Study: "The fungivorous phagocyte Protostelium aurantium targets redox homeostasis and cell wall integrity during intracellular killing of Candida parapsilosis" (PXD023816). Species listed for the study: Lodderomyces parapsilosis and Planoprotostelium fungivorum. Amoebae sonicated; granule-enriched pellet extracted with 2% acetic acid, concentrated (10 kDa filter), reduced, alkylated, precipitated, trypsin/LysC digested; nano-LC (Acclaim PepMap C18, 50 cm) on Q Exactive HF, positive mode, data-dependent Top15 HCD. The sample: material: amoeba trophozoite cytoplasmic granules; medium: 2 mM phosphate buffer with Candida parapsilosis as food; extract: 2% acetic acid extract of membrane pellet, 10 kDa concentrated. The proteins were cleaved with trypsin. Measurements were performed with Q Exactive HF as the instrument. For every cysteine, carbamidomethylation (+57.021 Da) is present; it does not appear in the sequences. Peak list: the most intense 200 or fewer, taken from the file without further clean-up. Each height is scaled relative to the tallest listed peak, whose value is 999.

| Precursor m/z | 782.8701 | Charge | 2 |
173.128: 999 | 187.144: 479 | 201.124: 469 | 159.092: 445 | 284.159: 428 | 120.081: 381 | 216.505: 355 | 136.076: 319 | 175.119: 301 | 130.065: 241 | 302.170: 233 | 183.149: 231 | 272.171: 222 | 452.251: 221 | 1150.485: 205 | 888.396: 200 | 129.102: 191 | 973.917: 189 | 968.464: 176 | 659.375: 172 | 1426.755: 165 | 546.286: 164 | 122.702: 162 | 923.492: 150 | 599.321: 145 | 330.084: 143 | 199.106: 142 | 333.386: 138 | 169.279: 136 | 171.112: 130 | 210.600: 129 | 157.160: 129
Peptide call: SLTIDFCEFTGFK - 99%
Precursor mass error: -1.5 ppm
Share of listed intensity explained: 42%
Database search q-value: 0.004
Taxon: Planoprotostelium fungivorum
Order not fixed by the main ion series: S1-L2, D5-F6, C7-E8, T10-K13
Peak identities:
- imm(F), 120.081
- y_1-H2O, 129.102
- a_2, 173.128
- b_2, 201.124
- b_3-H2O, 284.159
- b_3, 302.170
- y_4, 452.251
- y_5, 599.321
- y_7, 888.396
- y_9, 1150.485